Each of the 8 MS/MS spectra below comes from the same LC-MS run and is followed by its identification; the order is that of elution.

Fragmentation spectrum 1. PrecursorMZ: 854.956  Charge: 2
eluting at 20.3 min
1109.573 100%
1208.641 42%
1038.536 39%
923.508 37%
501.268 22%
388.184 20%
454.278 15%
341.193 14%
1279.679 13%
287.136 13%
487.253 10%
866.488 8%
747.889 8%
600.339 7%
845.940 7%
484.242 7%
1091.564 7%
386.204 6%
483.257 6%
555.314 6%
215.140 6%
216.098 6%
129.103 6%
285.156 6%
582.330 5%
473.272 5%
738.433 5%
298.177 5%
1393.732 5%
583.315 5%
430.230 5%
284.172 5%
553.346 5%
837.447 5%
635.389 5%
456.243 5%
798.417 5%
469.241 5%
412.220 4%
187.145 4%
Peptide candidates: {"ITTNAVADGGANAVLGHK": "high"}
Explained intensity: 91%
Observed mass: 1707.897 Da
Residues the ladder does not order: G10-A11, N12-A13, H17-K18
Assignments:
- 1109.573: y12
- 1208.641: y13
- 1038.536: y11
- 923.508: y10
- 501.268: b5
- 388.184: internal TTNA
- 454.278: y4
- 341.193: y3
- 1279.679: y14
- 287.136: internal TNA
- 866.488: y9
- 747.889: y16++
- 600.339: b6
- 484.242: b5-NH3
- 1091.564: y12-H2O
- 386.204: internal TNAV
- 483.257: b5-H2O
- 215.140: b2
- 216.098: internal TN
- 129.103: y1-H2O
- 285.156: internal NAV
- 582.330: b6-H2O
- 473.272: a5
- 738.433: y7
- 298.177: b3-H2O
- 1393.732: y15
- 583.315: b6-NH3
- 430.230: b4
- 284.172: y2
- 553.346: y5
- 798.417: y17++
- 412.220: b4-H2O
- 187.145: a2

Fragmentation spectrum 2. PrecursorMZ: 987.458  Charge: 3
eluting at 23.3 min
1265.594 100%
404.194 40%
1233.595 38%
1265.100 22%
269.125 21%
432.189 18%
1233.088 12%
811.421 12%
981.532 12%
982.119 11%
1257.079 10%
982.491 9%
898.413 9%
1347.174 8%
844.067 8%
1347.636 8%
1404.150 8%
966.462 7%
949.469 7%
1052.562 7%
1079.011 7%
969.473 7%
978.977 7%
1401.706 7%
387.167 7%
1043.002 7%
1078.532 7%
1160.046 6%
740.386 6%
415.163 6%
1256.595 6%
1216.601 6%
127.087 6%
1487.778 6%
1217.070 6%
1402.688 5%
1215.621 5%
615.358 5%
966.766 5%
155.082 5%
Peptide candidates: {"GPNYPNYAM(+15.99)NVGHQGEYAGIAQAAHSAR": "fairly high"}
Explained intensity: 38%
Observed mass: 2959.352 Da
Residues the ladder does not order: G1-P2, P5-Q14, G15-E16, G19-I20, Q22-R28
Assignments:
- 404.194: a4
- 1265.100: y24++
- 269.125: b3
- 432.189: b4
- 1233.088: y24-CH4SO++
- 811.421: y8
- 981.532: y10
- 1052.562: y11
- 1401.706: y14
- 740.386: y7
- 415.163: b4-NH3
- 1256.595: y24-NH3++
- 127.087: a2
- 1215.621: y12
- 155.082: b2

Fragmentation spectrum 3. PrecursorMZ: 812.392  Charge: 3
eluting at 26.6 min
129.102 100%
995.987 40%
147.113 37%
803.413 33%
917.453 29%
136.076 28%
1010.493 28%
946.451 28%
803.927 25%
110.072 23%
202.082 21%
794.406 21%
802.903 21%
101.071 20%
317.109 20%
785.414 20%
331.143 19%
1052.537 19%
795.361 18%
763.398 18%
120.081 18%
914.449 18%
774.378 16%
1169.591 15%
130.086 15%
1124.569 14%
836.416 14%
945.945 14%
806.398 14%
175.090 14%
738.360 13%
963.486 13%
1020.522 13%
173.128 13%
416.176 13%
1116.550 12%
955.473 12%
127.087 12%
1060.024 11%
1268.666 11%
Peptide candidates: {"NSDVWYNKGETQFKLGEYEK": "fairly high"}
Explained intensity: 45%
Observed mass: 2434.154 Da
Residues the ladder does not order: Y6-K14, L15-E19
Assignments:
- 129.102: y1-H2O
- 147.113: y1
- 917.453: y15++
- 136.076: Imm-Y
- 1010.493: y16++
- 202.082: b2
- 101.071: Imm-Q
- 317.109: b3
- 120.081: Imm-F
- 774.378: y19+++
- 130.086: y1-NH3
- 1124.569: y9-NH3
- 738.360: y6
- 416.176: b4
- 1060.024: y17++

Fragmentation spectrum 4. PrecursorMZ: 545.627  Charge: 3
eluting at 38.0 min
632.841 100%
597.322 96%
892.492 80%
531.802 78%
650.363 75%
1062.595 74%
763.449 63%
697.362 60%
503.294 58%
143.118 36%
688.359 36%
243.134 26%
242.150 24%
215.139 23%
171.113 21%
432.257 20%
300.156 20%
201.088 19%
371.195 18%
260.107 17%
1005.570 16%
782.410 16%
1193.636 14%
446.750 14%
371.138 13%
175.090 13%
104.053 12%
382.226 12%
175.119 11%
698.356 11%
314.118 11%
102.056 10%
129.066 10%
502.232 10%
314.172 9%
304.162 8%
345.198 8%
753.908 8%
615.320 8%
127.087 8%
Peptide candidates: {"AGLEAMGLELFAKER": "high"}
Explained intensity: 93%
Observed mass: 1633.859 Da
Residues the ladder does not order: none
Assignments:
- 632.841: y11++
- 597.322: y10++
- 892.492: y7
- 531.802: y9++
- 650.363: y5
- 1062.595: y9
- 763.449: y6
- 697.362: y12++
- 503.294: y4
- 143.118: internal GL-CO
- 688.359: y12-H2O++
- 243.134: internal LE
- 242.150: b3
- 215.139: internal LE-CO
- 171.113: internal GL
- 432.257: y3
- 300.156: internal GLE
- 201.088: internal EA
- 371.195: b4
- 260.107: internal AMG
- 1005.570: y8
- 782.410: y14++
- 1193.636: y10
- 446.750: y7++
- 104.053: Imm-M
- 382.226: y6++
- 175.119: y1
- 102.056: Imm-E
- 129.066: b2
- 314.172: internal LEA
- 304.162: y2
- 753.908: y13++

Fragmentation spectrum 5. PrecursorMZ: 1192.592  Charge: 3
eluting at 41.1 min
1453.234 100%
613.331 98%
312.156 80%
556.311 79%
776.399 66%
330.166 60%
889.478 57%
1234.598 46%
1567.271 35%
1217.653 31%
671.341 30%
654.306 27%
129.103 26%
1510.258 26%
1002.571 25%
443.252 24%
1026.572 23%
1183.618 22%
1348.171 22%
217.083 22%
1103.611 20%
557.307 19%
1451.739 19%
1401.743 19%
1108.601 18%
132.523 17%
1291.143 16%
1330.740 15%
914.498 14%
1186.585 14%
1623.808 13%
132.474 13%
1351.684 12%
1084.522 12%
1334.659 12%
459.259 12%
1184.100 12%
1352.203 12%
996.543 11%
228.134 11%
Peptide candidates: {"DTIINNPINIGEDETDKEYALNTILYGPPGTGK": "fairly high"}
Explained intensity: 82%
Observed mass: 3574.754 Da
Residues the ladder does not order: D1-T2, P7-I8, G11-A20, P29-K33
Assignments:
- 1453.234: y27++
- 613.331: y7
- 312.156: b3-H2O
- 556.311: y6
- 776.399: y8
- 330.166: b3
- 889.478: y9
- 1234.598: y23++
- 1567.271: y29++
- 1217.653: y12
- 671.341: b6
- 654.306: b6-NH3
- 129.103: y1-H2O
- 1510.258: y28++
- 1002.571: y10
- 443.252: b4
- 1348.171: y25++
- 217.083: b2
- 1103.611: y11
- 1108.601: b10
- 1291.143: y24++
- 1330.740: y13
- 1186.585: prec-H2O+++
- 1623.808: y30++
- 459.259: y5
- 228.134: internal IN

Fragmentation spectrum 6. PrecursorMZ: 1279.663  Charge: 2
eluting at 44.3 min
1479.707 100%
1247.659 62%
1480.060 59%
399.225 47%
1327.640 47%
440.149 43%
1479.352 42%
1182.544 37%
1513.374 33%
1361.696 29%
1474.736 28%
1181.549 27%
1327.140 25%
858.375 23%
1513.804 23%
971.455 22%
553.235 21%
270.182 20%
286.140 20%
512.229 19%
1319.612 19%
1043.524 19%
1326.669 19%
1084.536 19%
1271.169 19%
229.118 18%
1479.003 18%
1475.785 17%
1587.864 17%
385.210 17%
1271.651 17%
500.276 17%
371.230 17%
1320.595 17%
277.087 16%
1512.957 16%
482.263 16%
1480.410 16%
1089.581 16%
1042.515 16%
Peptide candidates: {"M(+15.99)EYIYAALLLNSAGKEITEDAVK": "fairly high"}
Explained intensity: 29%
Observed mass: 2557.311 Da
Residues the ladder does not order: M1-E2, Y5-A7, S12-A13, G14-K23
Assignments:
- 1247.659: y12
- 440.149: b3
- 1361.696: y13
- 858.375: b7
- 971.455: b8
- 553.235: b4
- 286.140: internal DAV
- 1084.536: b9
- 1587.864: y15
- 371.230: internal KEI
- 277.087: b2
- 1089.581: y10

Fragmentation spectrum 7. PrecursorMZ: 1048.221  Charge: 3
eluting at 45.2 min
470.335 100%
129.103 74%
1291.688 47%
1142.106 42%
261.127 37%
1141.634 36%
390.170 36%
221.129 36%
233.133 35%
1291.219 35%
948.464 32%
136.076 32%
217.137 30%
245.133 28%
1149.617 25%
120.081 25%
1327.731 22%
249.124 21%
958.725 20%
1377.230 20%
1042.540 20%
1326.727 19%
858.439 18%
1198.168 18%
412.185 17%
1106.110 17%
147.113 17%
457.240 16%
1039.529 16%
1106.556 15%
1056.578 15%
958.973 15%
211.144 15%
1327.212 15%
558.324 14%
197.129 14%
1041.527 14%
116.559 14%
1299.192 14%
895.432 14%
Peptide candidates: {"M(+15.99)LETAGEIADGVLINASNPKDFEAAVPLIK": "fairly high"}
Explained intensity: 45%
Observed mass: 3141.641 Da
Residues the ladder does not order: M1-L2, A5-E7, D10-V26, P27-I29
Assignments:
- 470.335: y4
- 129.103: y1-H2O
- 261.127: b2
- 1141.634: y22++
- 390.170: b3
- 233.133: a2
- 120.081: Imm-F
- 1377.230: y27++
- 1042.540: prec-NH3+++
- 1326.727: y26++
- 1198.168: y23++
- 1106.110: y21++
- 147.113: y1
- 197.129: b2-CH4SO

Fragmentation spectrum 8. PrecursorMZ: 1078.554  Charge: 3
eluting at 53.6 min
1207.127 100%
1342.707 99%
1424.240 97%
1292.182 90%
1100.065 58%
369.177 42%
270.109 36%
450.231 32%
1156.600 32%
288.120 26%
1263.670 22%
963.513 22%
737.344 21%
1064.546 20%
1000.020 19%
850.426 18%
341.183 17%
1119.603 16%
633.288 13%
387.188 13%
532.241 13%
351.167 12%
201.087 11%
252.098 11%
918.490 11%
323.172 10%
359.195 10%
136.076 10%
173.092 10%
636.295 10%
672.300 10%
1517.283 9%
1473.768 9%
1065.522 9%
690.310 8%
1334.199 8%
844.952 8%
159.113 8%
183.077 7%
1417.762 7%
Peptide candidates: {"EASVYTGITIAEYFRDQGLGVLLTADSTSR": "high"}
Explained intensity: 92%
Observed mass: 3232.640 Da
Residues the ladder does not order: E1-A2, R15-D16, Q17-L19, G20-V21, A25-D26, S27-R30
Assignments:
- 1207.127: y22++
- 1342.707: y25++
- 1424.240: y26++
- 1292.182: y24++
- 1100.065: y20++
- 369.177: y7++
- 270.109: b3-H2O
- 450.231: y4
- 1156.600: y21++
- 288.120: b3
- 1263.670: y23++
- 963.513: y9
- 737.344: y7
- 1064.546: y19++
- 1000.020: y18++
- 850.426: y8
- 1119.603: y11
- 633.288: b6-H2O
- 387.188: b4
- 532.241: b5-H2O
- 201.087: b2
- 918.490: y17++
- 359.195: a4
- 136.076: Imm-Y
- 173.092: a2
- 636.295: y6
- 1517.283: y28++
- 1473.768: y27++
- 690.310: b7-H2O
- 1334.199: y25-NH3++
- 844.952: y16++
- 183.077: b2-H2O
- 1417.762: y14

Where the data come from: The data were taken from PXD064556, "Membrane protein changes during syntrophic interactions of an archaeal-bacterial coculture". The study covers Nitratidesulfovibrio vulgaris str. Hildenborough and Methanococcus maripaludis S2. Recorded for this sample: treatment: monoculture; material: whole cells; medium: CCMA medium, anaerobic, 37 °C; time: stationary phase. The enzyme used for digestion was trypsin. Mass spectrometer Orbitrap Exploris 480, fragmentation HCD.